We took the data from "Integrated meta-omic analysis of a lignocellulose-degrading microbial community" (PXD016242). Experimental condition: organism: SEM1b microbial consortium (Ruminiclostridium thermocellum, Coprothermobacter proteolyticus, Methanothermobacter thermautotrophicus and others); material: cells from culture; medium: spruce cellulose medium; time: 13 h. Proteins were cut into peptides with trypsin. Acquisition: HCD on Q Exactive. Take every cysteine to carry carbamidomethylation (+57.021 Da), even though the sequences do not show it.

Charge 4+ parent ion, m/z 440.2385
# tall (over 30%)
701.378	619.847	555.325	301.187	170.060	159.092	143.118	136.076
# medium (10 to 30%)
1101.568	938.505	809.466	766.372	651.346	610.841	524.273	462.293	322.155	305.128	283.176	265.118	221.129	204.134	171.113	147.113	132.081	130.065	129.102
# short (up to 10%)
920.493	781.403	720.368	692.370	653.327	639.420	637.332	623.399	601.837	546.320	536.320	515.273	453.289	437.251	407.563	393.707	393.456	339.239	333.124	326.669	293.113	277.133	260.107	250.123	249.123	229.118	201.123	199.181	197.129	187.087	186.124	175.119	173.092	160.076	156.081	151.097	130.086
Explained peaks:
* 147.11 = y1
* 204.13 = y2
* 301.19 = y3
* 151.10 = y3++
* 639.42 = y6
* 462.29 = y8++
* 555.33 = y10++
* 619.85 = y11++
* 701.38 = y12++
* 171.11 = b2
* 129.10 = y1-H2O
* 130.09 = y1-NH3
* 186.12 = y2-H2O
* 283.18 = y3-H2O
* 546.32 = y10-H2O++
* 610.84 = y11-H2O++
* 692.37 = y12-H2O++
* 720.37 = b12-H2O++
* 143.12 = a2
* 265.12 = internal-YE-CO
* 293.11 = internal-YE
* 339.24 = internal-PLK
* 136.08 = immonium Y
* 159.09 = immonium W
Proposed peptide: GIWYEGEQRPLKPGK - 99%
PTMs: none | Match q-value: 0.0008 | Protein's organism: Coprothermobacter proteolyticus | Measured neutral mass: 1756.925 Da